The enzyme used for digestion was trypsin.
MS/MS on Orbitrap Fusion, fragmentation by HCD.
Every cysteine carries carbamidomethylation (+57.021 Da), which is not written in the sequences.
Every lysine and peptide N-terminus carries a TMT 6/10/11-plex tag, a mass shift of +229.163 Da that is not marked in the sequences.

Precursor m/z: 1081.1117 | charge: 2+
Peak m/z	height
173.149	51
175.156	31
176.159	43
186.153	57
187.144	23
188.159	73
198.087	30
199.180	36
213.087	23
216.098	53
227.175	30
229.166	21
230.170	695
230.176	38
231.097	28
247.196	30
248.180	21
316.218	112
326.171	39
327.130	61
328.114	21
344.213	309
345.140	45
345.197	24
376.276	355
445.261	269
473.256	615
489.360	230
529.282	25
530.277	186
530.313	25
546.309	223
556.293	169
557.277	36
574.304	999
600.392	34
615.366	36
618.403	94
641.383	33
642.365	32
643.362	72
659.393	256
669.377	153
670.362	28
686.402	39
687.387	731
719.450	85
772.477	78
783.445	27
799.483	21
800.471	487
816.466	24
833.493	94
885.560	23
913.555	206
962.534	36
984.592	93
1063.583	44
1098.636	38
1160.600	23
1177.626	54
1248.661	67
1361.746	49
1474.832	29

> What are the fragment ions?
{"376.276": "y1 +K", "489.360": "y2 +L", "618.403": "y3 +E", "719.450": "y4 +T", "833.493": "y5 +N", "962.534": "y6 +E", "1063.583": "y7 +T", "1177.626": "y8 +N", "1248.661": "y9 +A", "1361.746": "y10 +L", "1474.832": "y11 +I", "344.213": "b1 +N", "473.256": "b2 +E", "574.304": "b3 +T", "687.387": "b4 +I", "800.471": "b5 +I", "913.555": "b6 +L", "984.592": "b7 +A", "1098.636": "b8 +N", "600.392": "y3-18", "816.466": "y5-17", "1160.600": "y8-17", "556.293": "b3-18", "557.277": "b3-17", "669.377": "b4-18", "670.362": "b4-17", "783.445": "b5-17", "316.218": "a1", "445.261": "a2", "546.309": "a3", "659.393": "a4", "772.477": "a5", "885.560": "a6", "198.087": "internal NT-18", "199.180": "internal II-28", "213.087": "internal ET-18", "216.098": "internal NT", "227.175": "internal II", "231.097": "internal ET", "327.130": "internal NTE-18", "345.140": "internal NTE", "230.170": "cleaved tag"}

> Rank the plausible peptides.
NETIILANTENTELK
Probability: 99%